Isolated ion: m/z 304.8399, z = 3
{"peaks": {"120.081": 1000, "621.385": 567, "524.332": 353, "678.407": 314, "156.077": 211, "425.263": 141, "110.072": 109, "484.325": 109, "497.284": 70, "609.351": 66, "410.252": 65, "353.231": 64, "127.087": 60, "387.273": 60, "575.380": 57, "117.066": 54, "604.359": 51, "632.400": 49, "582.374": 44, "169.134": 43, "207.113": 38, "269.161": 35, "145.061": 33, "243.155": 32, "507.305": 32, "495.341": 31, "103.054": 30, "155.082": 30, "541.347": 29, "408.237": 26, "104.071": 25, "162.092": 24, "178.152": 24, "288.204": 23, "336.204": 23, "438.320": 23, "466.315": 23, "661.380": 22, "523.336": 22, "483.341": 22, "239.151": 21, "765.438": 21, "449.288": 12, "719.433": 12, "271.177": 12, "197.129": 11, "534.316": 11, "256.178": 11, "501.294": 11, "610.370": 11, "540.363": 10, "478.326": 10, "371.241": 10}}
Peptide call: FSGPVRLH
Reliability: 99%
Modified residues: none; Chemical formula: C42H65N13O10; Monoisotopic mass: 911.4977 Da; Error: +0.1 ppm; Bond coverage: 7 of 7; Order not fixed by the main ion series: none
Fragment annotation:
110.07,imm H
117.07,int(SG-CO)
120.08,imm F
127.09,int(GP-CO)
145.06,int(SG)
155.08,int(GP)
156.08,y1
169.13,int(PV-CO)
197.13,int(PV)
207.11,a2
256.18,int(VR)
269.16,y2
353.23,int(PVR)
408.24,y3-NH3
410.25,int(GPVR)
425.26,y3
466.32,int(PVRL)
507.31,y4-NH3
524.33,y4
604.36,y5-NH3
621.39,y5
661.38,y6-NH3
678.41,y6
765.44,y7

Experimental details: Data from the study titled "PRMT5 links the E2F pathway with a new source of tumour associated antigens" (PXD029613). Material from Homo sapiens was analysed. Immunopeptidomics of HLA class I peptides from HCT116 colon cancer cells treated with the PRMT5 inhibitor T1-44 or DMSO vehicle. The aim is to find retained-intron-derived peptides presented on MHC class I after PRMT5 inhibition. Sample conditions: strain: HCT116; material: colon cancer cells. Digestion: none; peptides measured without protease treatment. The spectra were recorded on Orbitrap Fusion Lumos.